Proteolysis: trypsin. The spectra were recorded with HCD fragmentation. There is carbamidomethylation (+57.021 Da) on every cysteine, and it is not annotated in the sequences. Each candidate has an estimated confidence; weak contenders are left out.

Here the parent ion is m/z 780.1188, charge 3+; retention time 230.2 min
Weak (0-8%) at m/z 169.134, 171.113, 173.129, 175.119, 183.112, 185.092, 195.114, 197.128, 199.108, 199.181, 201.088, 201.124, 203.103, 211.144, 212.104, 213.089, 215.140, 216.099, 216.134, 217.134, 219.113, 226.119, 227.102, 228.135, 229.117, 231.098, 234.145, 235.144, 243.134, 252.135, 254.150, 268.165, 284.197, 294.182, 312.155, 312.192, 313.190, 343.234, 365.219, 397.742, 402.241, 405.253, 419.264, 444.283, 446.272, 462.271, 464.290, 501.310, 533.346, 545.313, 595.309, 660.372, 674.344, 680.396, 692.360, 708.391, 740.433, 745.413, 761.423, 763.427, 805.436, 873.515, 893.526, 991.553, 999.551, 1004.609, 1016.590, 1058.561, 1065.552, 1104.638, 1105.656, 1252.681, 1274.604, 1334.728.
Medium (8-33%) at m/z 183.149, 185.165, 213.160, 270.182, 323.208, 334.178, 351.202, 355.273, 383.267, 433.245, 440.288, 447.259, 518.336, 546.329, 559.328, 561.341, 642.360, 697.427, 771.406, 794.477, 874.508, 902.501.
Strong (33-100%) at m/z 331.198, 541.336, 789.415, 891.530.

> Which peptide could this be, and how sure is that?
  VLGLYPPPPGLTEIPPGVPLPSK | 99%

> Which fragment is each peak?
y9 (891.530), y3 (331.198), y5 (541.336), y8 (794.477), b3 (270.182), internal PPGVPL (561.341), b5 (546.329), internal PPGV (351.202), a4 (355.273), internal PPPPGL (559.328), a5 (518.336), y7 (697.427), y9-17 (874.508), b2 (213.160), a2 (185.165), b4 (383.267), internal IP-28 (183.149), internal GLY (334.178), internal LGLY (447.259), internal TE (231.098), internal PGV (254.150), internal PPG (252.135), y2 (234.145), b13 (1334.728), internal LGL (284.197), internal VP (197.128), internal IP (211.144), internal PP (195.114), internal PPGLTE (595.309), internal VP-28 (169.134), internal PGVPL (464.290), internal TE-28 (203.103), b11 (1104.638), y9^2 (446.272), internal PS (185.092), y9-18 (873.515), internal PPGL (365.219), y3-18 (313.190), internal TE-18 (213.089), internal LT (215.140), internal LG (171.113), b10 (991.553), y10 (1004.609), internal PPPGL (462.271), y8^2 (397.742), b7 (740.433), internal PGL (268.165), y4 (444.283), y2-18 (216.134), y6-17^2 (312.192), internal EI (243.134), y7-17 (680.396)

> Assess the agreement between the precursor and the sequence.
The deviation from the calculated m/z of 780.1189 is -0.1 ppm.

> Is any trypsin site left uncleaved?
No site was missed.

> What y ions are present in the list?
y2, y3, y4, y5, y7, y8, y9 and y10.

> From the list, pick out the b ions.
b2, b3, b4, b5, b7, b10, b11 and b13.